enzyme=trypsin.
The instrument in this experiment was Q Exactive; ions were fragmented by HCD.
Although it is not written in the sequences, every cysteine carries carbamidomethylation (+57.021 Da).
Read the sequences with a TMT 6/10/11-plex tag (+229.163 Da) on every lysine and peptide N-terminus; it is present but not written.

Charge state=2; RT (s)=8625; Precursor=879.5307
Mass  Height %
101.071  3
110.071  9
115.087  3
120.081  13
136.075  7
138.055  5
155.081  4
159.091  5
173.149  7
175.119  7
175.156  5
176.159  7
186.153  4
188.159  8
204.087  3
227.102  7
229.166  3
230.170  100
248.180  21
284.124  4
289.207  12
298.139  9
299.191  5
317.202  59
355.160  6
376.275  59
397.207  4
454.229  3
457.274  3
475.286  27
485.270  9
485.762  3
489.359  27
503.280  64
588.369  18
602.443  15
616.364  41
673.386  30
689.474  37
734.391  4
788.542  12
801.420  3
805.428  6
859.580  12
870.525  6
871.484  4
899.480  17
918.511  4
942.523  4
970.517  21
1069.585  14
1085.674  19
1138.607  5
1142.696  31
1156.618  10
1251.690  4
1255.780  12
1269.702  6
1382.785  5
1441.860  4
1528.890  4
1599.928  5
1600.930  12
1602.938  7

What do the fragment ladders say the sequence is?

The precursor's neutral mass is 1757.047 Da, given m/z 879.5307 and charge 2+.

y series, reading in from the C-terminus, initial value water plus a proton (19.018):
y1 376.275: +357.257 = K(+229.16)
y2 489.359: +113.084 = L/I
y3 602.443: +113.084 = L/I
y4 689.474: +87.031 = S
y5 788.542: +99.068 = V
y6 859.580: +71.038 = A
y8 1085.674: +226.094 = a gap, perhaps E + P
y9 1142.696: +57.022 = G
y10 1255.780: +113.084 = L/I
y11 1441.860: +186.080 = W
From the last y ion to the intact peptide (MH+): 316.19 = S with the terminal +229.16

b ladder, read from the N-terminal end, beginning with a proton (1.007):
b1 317.202: +316.195 = S with the terminal +229.16
b2 503.280: +186.078 = W
b3 616.364: +113.084 = L/I
b4 673.386: +57.022 = G
b6 899.480: +226.094 = a gap, perhaps E + P
b7 970.517: +71.037 = A
b8 1069.585: +99.068 = V
b9 1156.618: +87.033 = S
b10 1269.702: +113.084 = L/I
b11 1382.785: +113.083 = L/I
From the last b ion to the whole peptide (MH+ - H2O): 357.26 = K(+229.16)

Combined: SWLG[226.094]AVSLLK. These steps give only the mass of each gap. Each L may be isoleucine.

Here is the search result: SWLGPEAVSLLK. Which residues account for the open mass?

PE accounts for the 226.094 gap (calc. 226.095).
Its calculated mass is 1757.049 Da, and the precursor gives 1757.047.

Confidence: 99%
Matched peaks: internal GP 155.081, W immonium 159.091, internal PE 227.102, tag ion 230.170, internal GPE 284.124, a1 289.207, internal PEA 298.139, b1 317.202, internal GPEA 355.160, y1 376.275, internal LGPE 397.207, a2 475.286, b2-H2O 485.270, y2 489.359, b2 503.280, a3 588.369, y3 602.443, b3 616.364, b4 673.386, y4 689.474, y5 788.542, y6 859.580, precursor-H2O 2+ 870.525, a6 871.484, b6 899.480, a7 942.523, b7 970.517, b8 1069.585, y8 1085.674, b9-H2O 1138.607, y9 1142.696, b9 1156.618, b10-H2O 1251.690, y10 1255.780, b10 1269.702, b11 1382.785, y11 1441.860